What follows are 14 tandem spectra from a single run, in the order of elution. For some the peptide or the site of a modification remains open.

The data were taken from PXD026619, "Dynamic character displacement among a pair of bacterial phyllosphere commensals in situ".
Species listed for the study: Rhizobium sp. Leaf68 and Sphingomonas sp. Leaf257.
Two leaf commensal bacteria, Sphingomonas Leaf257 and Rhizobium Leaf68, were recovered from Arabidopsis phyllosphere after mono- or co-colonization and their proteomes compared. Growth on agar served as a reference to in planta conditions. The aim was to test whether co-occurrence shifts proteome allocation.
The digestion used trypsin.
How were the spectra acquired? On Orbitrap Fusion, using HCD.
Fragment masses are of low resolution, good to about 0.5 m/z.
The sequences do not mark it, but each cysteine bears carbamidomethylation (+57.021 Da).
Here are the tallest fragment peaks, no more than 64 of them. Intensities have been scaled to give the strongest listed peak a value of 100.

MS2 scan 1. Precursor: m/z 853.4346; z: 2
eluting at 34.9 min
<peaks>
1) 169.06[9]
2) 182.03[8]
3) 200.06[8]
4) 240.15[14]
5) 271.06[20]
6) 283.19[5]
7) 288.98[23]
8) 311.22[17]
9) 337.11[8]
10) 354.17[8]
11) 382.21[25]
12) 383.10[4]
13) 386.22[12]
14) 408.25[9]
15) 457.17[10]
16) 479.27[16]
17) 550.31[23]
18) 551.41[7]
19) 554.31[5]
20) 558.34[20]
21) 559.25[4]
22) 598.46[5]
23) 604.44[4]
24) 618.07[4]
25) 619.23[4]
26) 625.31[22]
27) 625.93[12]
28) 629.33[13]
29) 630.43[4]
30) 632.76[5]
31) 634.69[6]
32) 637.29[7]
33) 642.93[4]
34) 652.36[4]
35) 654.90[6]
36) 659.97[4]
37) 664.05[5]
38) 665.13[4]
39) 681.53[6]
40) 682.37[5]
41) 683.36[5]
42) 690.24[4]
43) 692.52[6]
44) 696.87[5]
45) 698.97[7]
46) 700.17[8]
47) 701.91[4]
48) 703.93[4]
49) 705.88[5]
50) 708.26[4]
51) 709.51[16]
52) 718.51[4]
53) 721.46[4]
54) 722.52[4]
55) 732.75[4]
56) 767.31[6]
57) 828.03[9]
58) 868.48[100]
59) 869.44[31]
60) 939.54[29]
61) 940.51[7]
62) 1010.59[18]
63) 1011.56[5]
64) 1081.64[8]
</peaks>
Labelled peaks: y6 at 558.34, y7 +A at 629.33, y10 +PAA at 868.48, y11 +A at 939.54, y12 +A at 1010.59, y13 +A at 1081.64, y17(2+) at 709.51, b4 at 386.22, b5 +A at 457.17, b6 +P at 554.31, b7 +A at 625.31, b9 +AA at 767.31, y8-NH3 at 683.36, b2-H2O at 200.06, b3-H2O at 271.06, y6 M+1 at 559.25, y7 M+1 at 630.43, y10 M+1 at 869.44, y11 M+1 at 940.51, y12 M+1 at 1011.56
Sequence: [+43.0058]-SSAPAPAAAAPAAAPAGSAR
How sure: fairly high, 90%

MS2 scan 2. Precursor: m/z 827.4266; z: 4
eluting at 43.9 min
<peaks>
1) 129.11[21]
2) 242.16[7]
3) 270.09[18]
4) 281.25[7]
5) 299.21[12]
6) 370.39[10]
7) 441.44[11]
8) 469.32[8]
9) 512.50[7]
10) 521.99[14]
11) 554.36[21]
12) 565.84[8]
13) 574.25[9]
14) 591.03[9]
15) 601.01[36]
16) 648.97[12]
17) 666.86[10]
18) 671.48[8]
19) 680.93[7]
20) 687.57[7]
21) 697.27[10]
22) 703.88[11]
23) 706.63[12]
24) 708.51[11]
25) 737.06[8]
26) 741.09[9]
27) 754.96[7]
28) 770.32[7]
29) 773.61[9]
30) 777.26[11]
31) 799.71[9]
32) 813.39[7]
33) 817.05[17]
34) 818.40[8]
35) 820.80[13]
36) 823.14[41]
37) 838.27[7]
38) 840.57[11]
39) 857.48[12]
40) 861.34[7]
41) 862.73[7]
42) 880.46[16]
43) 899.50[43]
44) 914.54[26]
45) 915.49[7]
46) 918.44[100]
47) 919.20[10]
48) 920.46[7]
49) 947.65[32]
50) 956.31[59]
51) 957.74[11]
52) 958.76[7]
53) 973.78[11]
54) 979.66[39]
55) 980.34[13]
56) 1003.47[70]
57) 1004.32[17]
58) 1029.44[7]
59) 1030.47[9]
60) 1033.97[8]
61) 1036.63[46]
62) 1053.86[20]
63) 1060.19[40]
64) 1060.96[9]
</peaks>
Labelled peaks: y8 at 857.48, y9 +G at 914.54, y10(2+) +K at 521.99, y12(2+) +GT at 601.01, y20(2+) at 957.74, y25(3+) at 799.71, y28(3+) +QGG at 880.46, y29(3+) +G at 899.50, y30(3+) +G at 918.44, y32(3+) +AL at 979.66, y33(3+) +A at 1003.47, y34(3+) +V at 1036.63, y35(3+) +A at 1060.19, b3 +KAV at 299.21, b4 +A at 370.39, b5 +A at 441.44, b6 +L at 554.36, b14(2+) at 591.03, b22(2+) at 947.65, b3-H2O at 281.25, y9 M+1 at 915.49
Sequence: KAVAALGGQGGGGRPDMAQGGGPDGTKGAEALQAVR with an M+1 precursor
How sure: high, 98%

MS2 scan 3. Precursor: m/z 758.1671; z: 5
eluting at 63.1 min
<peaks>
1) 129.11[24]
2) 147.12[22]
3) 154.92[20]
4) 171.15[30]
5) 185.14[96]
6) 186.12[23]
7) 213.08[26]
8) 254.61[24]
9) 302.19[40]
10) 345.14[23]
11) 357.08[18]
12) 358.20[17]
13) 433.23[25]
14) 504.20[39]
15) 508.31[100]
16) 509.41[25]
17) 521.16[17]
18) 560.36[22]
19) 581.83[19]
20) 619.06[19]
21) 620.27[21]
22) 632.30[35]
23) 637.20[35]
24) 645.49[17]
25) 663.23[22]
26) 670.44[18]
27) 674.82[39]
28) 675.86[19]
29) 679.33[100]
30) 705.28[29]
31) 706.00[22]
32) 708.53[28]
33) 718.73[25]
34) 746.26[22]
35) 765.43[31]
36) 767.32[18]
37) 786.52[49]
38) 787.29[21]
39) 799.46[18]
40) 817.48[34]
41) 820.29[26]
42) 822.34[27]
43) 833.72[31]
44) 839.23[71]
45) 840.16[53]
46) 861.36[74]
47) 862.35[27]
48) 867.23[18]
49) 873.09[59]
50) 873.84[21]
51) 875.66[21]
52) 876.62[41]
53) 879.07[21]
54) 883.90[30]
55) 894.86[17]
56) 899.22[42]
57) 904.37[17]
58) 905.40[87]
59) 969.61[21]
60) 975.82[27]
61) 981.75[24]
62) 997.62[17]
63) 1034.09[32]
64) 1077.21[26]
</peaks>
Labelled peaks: y4 at 508.31, y5 +E at 637.20, y6 +A at 708.53, y7 +N at 822.34, y8 +F at 969.61, y19(2+) at 1077.21, y21(3+) +GM[+15.9949] at 786.52, y22(3+) +T at 820.29, y23(3+) +G at 839.23, y24(3+) +T at 873.09, y25(3+) +P at 905.40, b2 +VI at 213.08, b6 at 645.49, b18(2+) at 861.36, y5-NH3 at 620.27, a2 at 185.14, y28(3+) or b21-H2O(2+) at 981.75, y4 M+1 at 509.41
Sequence: VIPGFMAQGGDPTGTGM[+15.9949]SGSDKPNLKQEFNAEPHVR with an M+1 precursor
How sure: low, 55%
Close rivals: VIPGFM[+15.9949]AQGGDPTGTGMSGSDKPNLKQEFNAEPHVR with an M+1 precursor - very low, 35%

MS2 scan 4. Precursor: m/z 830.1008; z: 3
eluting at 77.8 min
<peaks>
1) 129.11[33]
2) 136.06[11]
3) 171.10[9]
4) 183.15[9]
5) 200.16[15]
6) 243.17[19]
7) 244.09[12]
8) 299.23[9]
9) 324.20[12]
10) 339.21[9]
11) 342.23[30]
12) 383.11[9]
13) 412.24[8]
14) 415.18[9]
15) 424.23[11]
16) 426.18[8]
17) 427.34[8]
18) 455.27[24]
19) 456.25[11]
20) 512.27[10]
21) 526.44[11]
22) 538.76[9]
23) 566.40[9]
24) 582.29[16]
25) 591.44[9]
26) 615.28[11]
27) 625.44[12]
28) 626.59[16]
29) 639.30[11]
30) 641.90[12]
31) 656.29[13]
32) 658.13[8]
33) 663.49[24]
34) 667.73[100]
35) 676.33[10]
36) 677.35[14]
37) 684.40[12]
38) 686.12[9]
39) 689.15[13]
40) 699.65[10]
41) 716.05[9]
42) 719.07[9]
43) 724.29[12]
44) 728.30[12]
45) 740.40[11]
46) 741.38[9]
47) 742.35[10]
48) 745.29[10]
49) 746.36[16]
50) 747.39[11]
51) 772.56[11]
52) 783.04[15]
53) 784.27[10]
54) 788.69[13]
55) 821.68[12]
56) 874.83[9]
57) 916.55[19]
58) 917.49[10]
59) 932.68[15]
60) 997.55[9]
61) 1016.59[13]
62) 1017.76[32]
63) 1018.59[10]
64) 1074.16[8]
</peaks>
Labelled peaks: y6 at 615.28, y7 +M at 746.36, y9 +AV at 916.55, y13(2+) at 689.15, y18(2+) at 932.68, y20(2+) +GI at 1017.76, y21(2+) +I at 1074.16, b2 +[+43.0058]-AK at 243.17, b3 +V at 342.23, b4 +I at 455.27, b5 +G at 512.27, b6 +I at 625.44, b7 +D at 740.40, y1-H2O at 129.11, y4-NH3 at 412.24, y10-H2O at 997.55, b3-H2O at 324.20, y9 M+1 at 917.49
Sequence: [+43.0058]-AKVIGIDLGTTNSCVAVMEGGKPK
How sure: medium, 70%

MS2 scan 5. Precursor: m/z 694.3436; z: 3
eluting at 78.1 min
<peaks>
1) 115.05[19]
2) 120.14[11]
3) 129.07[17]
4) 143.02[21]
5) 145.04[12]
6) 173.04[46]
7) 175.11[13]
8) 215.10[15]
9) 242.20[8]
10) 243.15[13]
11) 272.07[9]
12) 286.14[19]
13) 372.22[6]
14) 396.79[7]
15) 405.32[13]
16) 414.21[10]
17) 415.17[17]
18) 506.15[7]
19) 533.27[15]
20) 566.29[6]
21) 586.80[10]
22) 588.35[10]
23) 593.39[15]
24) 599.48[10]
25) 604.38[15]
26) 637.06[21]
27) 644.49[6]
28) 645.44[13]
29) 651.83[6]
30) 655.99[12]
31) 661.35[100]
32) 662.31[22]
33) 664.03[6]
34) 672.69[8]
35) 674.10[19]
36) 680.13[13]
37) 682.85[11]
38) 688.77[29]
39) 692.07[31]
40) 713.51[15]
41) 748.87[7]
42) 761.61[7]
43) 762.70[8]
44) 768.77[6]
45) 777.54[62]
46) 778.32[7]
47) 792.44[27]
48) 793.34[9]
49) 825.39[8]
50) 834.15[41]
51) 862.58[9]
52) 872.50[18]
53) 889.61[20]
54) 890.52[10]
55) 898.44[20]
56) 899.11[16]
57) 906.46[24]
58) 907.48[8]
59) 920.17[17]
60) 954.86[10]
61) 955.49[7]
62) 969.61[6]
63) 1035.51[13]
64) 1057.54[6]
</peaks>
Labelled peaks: y1 +R at 175.11, y3 +MV at 405.32, y4 +Q at 533.27, y5 +A at 604.38, y6 +G at 661.35, y7 +M at 792.44, y7(2+) at 396.79, y8 +N at 906.46, y9 +E at 1035.51, y11(2+) +KF at 655.99, y12(2+) +D at 713.51, y13(2+) +K at 777.54, y14(2+) +L at 834.15, y15(2+) +E at 898.44, y15(3+) at 599.48, y16(2+) +I at 954.86, b1 +[+43.0058]-E at 173.04, b2 +I at 286.14, b3 +E at 415.17, b9(2+) at 588.35, b10(2+) +N at 645.44, y15-H2O(2+) at 889.61, a1 at 145.04, immonium F at 120.14, y6 M+1 at 662.31, y7 M+1 at 793.34, y8 M+1 at 907.48
Sequence: [+43.0058]-EIELKDKFENMGAQMVR
How sure: fairly high, 90%

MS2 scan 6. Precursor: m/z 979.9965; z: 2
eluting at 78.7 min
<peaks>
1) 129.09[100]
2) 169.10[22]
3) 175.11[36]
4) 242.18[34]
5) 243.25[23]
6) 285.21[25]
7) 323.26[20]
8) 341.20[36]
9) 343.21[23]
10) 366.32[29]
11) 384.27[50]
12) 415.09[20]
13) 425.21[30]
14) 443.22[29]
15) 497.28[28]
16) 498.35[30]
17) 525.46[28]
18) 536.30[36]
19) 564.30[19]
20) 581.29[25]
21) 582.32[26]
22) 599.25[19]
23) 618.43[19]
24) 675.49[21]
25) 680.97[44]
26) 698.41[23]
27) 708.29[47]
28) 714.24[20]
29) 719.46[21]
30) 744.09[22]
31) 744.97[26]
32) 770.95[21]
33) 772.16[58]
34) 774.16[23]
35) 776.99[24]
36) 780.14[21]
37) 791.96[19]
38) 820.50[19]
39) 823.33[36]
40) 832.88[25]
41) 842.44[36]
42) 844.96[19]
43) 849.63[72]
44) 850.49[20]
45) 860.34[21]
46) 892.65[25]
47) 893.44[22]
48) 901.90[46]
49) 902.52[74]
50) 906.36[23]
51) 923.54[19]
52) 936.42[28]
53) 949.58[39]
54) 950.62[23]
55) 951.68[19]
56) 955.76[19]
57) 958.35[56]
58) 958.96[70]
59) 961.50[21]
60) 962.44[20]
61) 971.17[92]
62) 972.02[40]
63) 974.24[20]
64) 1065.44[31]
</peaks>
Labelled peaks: y1 +R at 175.11, y4 +EMT at 536.30, y6 +GD at 708.29, y7 +D at 823.33, y8 +I at 936.42, y9 +E at 1065.44, y12(2+) +PVV at 680.97, y16(2+) at 901.90, b2 +[+43.0058]-IK at 285.21, b3 +V at 384.27, b4 +N at 498.35, b5 +T at 599.25, b15(2+) at 842.44, b3-H2O at 366.32, b5-H2O at 581.29, b5-NH3 at 582.32, a1 at 129.09, parent-H2O(2+) at 971.17
Sequence: [+43.0058]-IKVNTPVVEIDGDEMTR
How sure: low, 55%

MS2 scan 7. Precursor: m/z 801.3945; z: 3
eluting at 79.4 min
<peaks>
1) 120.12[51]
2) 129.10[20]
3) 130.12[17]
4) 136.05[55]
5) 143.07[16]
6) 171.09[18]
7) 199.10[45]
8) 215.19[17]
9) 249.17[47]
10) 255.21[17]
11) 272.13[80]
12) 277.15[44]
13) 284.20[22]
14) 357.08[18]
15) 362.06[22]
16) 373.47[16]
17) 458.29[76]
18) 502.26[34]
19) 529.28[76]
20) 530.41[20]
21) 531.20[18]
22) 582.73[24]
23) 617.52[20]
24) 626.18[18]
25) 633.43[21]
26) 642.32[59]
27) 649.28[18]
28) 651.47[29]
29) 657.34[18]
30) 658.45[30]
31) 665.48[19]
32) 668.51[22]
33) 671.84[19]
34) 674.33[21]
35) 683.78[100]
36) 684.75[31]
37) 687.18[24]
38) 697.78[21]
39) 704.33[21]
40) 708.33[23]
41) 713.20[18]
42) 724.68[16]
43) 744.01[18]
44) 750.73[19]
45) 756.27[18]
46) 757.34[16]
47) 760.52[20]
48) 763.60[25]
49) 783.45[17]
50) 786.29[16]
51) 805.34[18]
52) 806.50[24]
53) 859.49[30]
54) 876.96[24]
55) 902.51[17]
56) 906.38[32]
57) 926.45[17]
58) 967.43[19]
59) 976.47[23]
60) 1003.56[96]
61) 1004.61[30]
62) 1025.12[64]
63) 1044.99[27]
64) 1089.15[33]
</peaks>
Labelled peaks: nothing assigned
Sequence: no peptide assigned

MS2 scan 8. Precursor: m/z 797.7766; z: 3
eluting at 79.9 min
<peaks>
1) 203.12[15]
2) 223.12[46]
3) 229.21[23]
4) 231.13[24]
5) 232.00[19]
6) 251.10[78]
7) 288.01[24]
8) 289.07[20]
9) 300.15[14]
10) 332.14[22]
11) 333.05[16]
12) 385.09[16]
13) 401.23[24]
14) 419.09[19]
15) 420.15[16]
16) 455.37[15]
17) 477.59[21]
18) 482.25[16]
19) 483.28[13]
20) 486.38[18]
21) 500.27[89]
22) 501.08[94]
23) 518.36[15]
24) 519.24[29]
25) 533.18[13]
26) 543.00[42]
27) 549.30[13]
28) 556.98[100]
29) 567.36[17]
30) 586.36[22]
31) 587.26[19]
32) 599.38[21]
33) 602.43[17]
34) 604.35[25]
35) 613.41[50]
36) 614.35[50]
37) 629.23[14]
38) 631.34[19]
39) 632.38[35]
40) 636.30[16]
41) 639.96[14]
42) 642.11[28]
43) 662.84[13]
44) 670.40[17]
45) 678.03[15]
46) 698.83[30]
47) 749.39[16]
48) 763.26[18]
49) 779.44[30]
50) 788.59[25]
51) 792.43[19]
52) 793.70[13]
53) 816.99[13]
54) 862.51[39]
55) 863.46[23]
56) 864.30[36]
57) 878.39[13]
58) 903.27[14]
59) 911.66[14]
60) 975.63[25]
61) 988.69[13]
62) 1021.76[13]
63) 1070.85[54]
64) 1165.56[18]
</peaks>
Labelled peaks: y7 at 792.43, y12 at 1165.56, y13(2+) +I at 639.96, y21(2+) at 1070.85, b2 +HL at 251.10, b7 at 749.39, b9(2+) +HL at 500.27, b10(2+) +I at 556.98, b11(2+) +I at 613.41, b12(2+) +G at 642.11, b13(2+) +G at 670.40, b14(2+) +G at 698.83, y2-NH3 at 229.21, y3-NH3 at 300.15, b3-H2O at 332.14, b5-NH3 at 518.36, a2 at 223.12
Sequence: HLVGKVDHLIIGGGMANTFLAAR with an M+1 precursor
How sure: high, 99%

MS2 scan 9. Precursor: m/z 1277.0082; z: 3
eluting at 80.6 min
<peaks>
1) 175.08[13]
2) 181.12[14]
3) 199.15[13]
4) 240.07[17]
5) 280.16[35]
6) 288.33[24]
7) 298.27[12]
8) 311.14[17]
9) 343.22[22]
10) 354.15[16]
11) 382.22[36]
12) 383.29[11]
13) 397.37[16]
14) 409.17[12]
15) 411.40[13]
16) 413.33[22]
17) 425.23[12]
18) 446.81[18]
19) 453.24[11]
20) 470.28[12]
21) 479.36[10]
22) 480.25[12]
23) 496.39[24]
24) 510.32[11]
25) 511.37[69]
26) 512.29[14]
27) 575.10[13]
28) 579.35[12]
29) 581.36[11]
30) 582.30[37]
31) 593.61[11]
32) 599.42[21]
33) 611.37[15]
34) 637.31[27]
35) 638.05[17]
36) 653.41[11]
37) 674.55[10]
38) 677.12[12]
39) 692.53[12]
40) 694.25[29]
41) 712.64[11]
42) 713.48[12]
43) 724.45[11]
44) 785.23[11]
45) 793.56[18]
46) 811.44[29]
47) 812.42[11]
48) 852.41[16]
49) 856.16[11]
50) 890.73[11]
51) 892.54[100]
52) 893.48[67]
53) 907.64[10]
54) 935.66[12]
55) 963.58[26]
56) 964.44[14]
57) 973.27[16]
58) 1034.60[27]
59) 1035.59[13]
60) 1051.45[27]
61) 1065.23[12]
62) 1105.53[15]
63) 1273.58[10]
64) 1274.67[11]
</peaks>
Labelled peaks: y1 +R at 175.08, y3 +PA at 343.22, y5 +PA at 511.37, y6 +A at 582.30, y7 +A at 653.41, y8 +A at 724.45, y10 +PA at 892.54, y10(2+) at 446.81, y11 +A at 963.58, y12 +A at 1034.60, y15 +PAA at 1273.58, b4 at 411.40, b5 +V at 510.32, b8 +SIT at 811.44, b6-H2O at 579.35, b7-H2O at 692.53, b8-H2O at 793.56, y5 M+1 at 512.29, b8 M+1 at 812.42, y10 M+1 at 893.48, y11 M+1 at 964.44, y12 M+1 at 1035.59
Sequence: LVPTVSITPPANWQPGQQGQQQGAAPAAAAPAAAAPAPAR with an M+1 precursor
How sure: fairly high, 85%

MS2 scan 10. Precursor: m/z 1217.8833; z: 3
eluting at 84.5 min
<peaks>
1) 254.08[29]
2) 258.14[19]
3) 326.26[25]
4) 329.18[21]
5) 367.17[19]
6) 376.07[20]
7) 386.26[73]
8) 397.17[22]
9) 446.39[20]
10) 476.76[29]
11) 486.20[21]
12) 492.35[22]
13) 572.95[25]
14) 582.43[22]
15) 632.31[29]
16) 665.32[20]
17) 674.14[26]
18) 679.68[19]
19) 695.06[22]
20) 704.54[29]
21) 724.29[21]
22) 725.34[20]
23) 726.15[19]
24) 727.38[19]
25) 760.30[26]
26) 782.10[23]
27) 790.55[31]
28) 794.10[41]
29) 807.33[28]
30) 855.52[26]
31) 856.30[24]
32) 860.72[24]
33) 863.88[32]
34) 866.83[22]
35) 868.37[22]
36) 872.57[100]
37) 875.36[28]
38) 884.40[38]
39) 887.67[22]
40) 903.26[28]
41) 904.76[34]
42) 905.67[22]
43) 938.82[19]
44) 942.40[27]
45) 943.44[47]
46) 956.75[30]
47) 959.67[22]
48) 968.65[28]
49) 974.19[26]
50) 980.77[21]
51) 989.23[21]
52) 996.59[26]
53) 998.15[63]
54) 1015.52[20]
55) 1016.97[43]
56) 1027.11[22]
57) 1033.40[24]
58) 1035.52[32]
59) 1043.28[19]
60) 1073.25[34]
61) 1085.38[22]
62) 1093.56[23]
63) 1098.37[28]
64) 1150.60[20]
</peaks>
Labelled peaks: y4 at 446.39, y8 at 872.57, y9 +Y at 1035.52, y10 +D at 1150.60, y16(2+) at 884.40, y19(2+) +YSQ at 1073.25, y23(3+) at 903.26, b9 at 943.44, b16(2+) at 942.40, b4-H2O at 367.17, b7-NH3 at 724.29, y15(2+) or y8-NH3 at 855.52
Sequence: TDAPLNESDM[+15.9949]KTWYSQGPEGYIDYPTLDEAAR with an M+2 precursor
How sure: fairly high, 85%

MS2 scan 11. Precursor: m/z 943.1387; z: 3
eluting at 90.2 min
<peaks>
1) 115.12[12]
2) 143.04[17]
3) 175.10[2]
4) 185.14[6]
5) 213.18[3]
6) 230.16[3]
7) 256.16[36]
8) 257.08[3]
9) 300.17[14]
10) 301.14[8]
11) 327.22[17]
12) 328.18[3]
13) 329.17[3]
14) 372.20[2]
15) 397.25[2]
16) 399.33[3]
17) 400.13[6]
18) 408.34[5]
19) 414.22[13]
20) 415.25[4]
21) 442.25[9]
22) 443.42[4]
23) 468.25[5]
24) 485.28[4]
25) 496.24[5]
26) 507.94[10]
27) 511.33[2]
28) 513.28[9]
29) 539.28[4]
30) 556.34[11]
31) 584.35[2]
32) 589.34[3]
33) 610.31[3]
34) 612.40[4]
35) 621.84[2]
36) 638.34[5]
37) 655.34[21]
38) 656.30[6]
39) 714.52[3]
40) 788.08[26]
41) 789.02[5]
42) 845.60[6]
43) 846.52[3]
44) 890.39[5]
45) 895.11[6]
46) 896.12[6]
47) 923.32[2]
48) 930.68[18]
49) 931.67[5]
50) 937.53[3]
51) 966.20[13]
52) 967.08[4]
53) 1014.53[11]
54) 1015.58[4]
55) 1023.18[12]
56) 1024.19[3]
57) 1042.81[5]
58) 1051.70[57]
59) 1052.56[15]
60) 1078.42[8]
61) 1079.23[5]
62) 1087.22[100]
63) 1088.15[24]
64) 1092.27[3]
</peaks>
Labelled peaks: y1 +R at 175.10, y4 +ERE at 589.34, y6(2+) +PE at 408.34, y8 +KA at 1014.53, y8(2+) at 507.94, y10(2+) +ID at 621.84, y13(2+) +FAN at 788.08, y14(2+) +D at 845.60, y15(2+) +V at 895.11, y16(2+) +A at 930.68, y17(2+) +A at 966.20, y18(2+) +N at 1023.18, y19(2+) +G at 1051.70, y20(2+) +A at 1087.22, b1 +[+43.0058]-V at 143.04, b2 +L at 256.16, b3 +A at 327.22, b4 +D at 442.25, b5 +N at 556.34, b6 +V at 655.34, b5-NH3 at 539.28, b6-NH3 at 638.34, a1 at 115.12, a4 at 414.22, b6 M+1 at 656.30, y8 M+1 at 1015.58
Sequence: [+43.0058]-VLADNVAGNAAVDFANIDKAPEERER
How sure: fairly high, 85%

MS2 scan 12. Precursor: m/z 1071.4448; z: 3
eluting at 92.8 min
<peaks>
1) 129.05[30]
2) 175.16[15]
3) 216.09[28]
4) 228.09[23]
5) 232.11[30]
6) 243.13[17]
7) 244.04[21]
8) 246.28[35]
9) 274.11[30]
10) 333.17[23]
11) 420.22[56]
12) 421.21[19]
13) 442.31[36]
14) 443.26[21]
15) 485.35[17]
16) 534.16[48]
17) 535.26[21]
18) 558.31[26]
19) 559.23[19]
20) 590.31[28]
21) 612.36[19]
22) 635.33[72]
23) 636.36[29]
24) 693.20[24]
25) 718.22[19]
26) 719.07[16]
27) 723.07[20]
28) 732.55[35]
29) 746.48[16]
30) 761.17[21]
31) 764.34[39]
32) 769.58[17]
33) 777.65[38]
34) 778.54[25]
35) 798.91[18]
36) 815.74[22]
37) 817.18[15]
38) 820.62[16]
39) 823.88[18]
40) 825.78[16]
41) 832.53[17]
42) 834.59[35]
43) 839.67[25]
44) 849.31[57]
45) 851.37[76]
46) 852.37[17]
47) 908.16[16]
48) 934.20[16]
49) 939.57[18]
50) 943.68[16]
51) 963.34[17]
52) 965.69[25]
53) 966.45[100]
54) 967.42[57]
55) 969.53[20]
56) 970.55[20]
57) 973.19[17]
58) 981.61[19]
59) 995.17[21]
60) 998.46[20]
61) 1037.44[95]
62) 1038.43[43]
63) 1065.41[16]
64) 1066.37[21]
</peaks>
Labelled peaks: y1 +R at 175.16, y2 +G at 232.11, y3 +T at 333.17, y4 +S at 420.22, y5 +N at 534.16, y6 +T at 635.33, y7 +E at 764.34, y8 +S at 851.37, y9 +D at 966.45, y10 +A at 1037.44, y11(2+) +W at 612.36, b2 +KD at 244.04, b5 +QAD at 558.31, b6 +C at 718.22, b7 +M at 849.31, b9 +GC at 1066.37, b10(2+) +L at 590.31, b13(2+) +SQC at 777.65, b14(2+) +L at 834.59, b15(2+) +F at 908.16, b17(2+) +SS at 995.17, a2 at 216.09, parent-H2O(3+) at 1065.41, y4 M+1 at 421.21, y5 M+1 at 535.26, y6 M+1 at 636.36, y8 M+1 at 852.37, y9 M+1 at 967.42, y10 M+1 at 1038.43
Sequence: KDQADCMGCLSQCLFSSWADSETNSTGR with an M+1 precursor
How sure: high, 99%

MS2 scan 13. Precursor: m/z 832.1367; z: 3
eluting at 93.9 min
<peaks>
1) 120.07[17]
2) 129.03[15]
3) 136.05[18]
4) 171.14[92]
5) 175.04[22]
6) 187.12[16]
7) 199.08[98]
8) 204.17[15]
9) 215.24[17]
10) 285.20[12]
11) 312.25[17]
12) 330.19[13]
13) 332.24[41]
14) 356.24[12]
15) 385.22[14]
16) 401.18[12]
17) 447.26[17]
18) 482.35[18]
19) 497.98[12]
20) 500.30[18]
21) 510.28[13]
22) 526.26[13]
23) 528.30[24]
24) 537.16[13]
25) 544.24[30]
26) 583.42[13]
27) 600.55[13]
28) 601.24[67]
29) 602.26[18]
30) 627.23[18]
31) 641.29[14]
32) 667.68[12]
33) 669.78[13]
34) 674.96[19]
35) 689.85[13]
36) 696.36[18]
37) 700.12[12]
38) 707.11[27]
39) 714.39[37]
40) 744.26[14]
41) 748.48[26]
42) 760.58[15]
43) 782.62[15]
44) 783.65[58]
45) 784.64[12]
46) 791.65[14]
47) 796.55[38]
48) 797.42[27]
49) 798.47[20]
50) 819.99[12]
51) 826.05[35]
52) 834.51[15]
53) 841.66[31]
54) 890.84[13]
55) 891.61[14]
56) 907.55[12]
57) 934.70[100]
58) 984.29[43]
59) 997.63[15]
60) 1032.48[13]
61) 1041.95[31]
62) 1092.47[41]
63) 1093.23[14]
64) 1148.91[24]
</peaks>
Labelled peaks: y2 +GK at 204.17, y4 +GA at 332.24, y5 +N[+0.9840] at 447.26, y6 +P at 544.24, y7 +G at 601.24, y11 at 997.63, y16(2+) at 748.48, y18(2+) +SV at 841.66, y20(2+) +SV at 934.70, y21(2+) +V at 984.29, y22(2+) +D at 1041.95, y23(2+) +T at 1092.47, y24(2+) +L at 1148.91, b2 +VV at 199.08, b3 +L at 312.25, b5 +TD at 528.30, b14(2+) at 700.12, b17(2+) +VIG at 834.51, y2-NH3 at 187.12, y6-H2O at 526.26, b5-H2O at 510.28, a2 at 171.14, a4 at 385.22, a5 or b10(2+) at 500.30, b7-H2O or y8-H2O at 696.36, y8 or b7 at 714.39, y19(2+) or b18(2+) at 890.84, y7 M+1 at 602.26
Sequence: VVLTDVSVSVGRGEVIGLLGPN[+0.9840]GAGK
How sure: high, 98%

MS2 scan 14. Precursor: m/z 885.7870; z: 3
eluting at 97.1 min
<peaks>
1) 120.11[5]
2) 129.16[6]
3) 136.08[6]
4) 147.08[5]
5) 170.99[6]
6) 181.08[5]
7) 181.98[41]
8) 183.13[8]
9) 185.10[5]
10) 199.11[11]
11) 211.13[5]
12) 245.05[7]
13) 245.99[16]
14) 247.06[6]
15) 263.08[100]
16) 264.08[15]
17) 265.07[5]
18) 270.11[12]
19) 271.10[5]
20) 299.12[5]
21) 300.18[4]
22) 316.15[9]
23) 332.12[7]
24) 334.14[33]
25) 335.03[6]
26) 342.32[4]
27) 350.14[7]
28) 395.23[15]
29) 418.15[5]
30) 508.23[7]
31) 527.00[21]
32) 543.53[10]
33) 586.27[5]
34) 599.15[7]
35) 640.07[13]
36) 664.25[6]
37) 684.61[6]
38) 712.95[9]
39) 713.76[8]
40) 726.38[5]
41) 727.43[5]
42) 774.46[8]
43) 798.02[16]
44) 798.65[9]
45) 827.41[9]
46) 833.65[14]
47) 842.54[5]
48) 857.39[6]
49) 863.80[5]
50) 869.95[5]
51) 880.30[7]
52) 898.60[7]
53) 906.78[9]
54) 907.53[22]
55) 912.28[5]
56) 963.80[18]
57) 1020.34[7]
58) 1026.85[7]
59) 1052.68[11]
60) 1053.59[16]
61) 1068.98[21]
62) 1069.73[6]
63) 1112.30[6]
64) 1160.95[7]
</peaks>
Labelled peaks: y1 +K at 147.08, y9 at 1052.68, y9(2+) at 527.00, y11(2+) +PE at 640.07, y15(2+) at 833.65, y16(2+) +F at 906.78, y17(2+) +I at 963.80, y18(2+) +I at 1020.34, y19(2+) +P at 1068.98, y19(3+) at 712.95, y20(2+) +S at 1112.30, y21(3+) +P at 774.46, b2 +DM[+15.9949] at 263.08, b3 +A at 334.14, y1-H2O at 129.16, b2-H2O at 245.05, b3-H2O at 316.15, y14(2+) or y22(3+) at 798.02, immonium F at 120.11
Sequence: DM[+15.9949]APSPIIFAMANPEPEIRPELAK with an M+2 precursor
How sure: high, 98%